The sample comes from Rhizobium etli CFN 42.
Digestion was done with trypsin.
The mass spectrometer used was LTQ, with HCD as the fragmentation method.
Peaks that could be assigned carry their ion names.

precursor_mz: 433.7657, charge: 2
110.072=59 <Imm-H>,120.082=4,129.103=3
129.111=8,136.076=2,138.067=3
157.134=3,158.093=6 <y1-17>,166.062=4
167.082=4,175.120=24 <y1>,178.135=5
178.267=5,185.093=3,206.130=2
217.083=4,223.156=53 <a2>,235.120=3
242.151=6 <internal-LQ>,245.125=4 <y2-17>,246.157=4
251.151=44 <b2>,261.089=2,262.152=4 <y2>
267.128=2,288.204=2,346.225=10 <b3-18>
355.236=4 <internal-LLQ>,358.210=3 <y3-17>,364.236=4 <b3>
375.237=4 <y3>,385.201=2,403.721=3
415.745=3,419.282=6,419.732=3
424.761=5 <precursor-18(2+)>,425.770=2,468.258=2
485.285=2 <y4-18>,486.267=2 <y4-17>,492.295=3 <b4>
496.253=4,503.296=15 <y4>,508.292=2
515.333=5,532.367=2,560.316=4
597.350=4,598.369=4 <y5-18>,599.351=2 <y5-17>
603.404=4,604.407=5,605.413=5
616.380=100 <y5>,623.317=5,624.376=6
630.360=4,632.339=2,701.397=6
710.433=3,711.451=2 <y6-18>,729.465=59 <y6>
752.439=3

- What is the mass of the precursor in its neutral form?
  (m/z − 1.00728) × 2 = 865.517 Da.

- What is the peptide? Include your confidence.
  HLLQISR
Assignment confidence: 99%

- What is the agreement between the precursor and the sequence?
  The m/z should be 433.7640 in theory, so the error is +4.0 ppm.

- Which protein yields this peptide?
  Hypothetical conserved protein (RHE_CH03054, Q2K5R5), residues 520 to 526.